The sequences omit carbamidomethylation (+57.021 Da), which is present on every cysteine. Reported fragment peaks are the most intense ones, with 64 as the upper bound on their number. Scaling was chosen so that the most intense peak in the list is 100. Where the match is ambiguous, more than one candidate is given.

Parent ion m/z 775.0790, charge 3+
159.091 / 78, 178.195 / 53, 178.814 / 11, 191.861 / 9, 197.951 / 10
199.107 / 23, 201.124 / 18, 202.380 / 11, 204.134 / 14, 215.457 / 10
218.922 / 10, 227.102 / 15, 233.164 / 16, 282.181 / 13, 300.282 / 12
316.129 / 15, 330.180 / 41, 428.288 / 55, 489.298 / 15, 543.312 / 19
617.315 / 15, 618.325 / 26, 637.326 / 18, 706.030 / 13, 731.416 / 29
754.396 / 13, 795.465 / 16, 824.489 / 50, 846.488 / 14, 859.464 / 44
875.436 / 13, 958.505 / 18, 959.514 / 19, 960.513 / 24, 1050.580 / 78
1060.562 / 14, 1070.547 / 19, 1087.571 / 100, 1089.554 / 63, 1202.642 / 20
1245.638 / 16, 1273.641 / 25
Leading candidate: RSSVSTIQVEWPEPDLAPAIK - high
Modified residues: none | Chemical formula: C104H167N27O33 | Calculated mass: 2322.2220 Da | Precursor error: -2.9 ppm | Cleavages seen: 7 of 20 | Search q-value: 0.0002 | Protein match: Claudin-23 (CLDN23, Q96B33) | Location: 202-222 | Neutral mass: 2322.215 Da
Fragment ions: [(159.091, "Imm-W"), (199.107, "PE-CO internal"), (227.102, "PE internal"), (282.181, "LAP internal"), (316.129, "EW internal"), (428.288, "y4"), (618.325, "b6"), (637.326, "b11 2+"), (731.416, "b7"), (824.489, "y8"), (859.464, "b8"), (1050.580, "y10"), (1070.547, "b10-NH3"), (1087.571, "b10"), (1273.641, "b11")]

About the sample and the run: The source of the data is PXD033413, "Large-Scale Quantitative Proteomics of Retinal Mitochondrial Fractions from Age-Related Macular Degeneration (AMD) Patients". Sample from Homo sapiens. Conditions of this sample: material: retinal pigment epithelium, organelle-enriched fraction; clinical group: early AMD (Minnesota Grading System stage 2). Cleavage enzyme: trypsin. The data come from Orbitrap Fusion Lumos.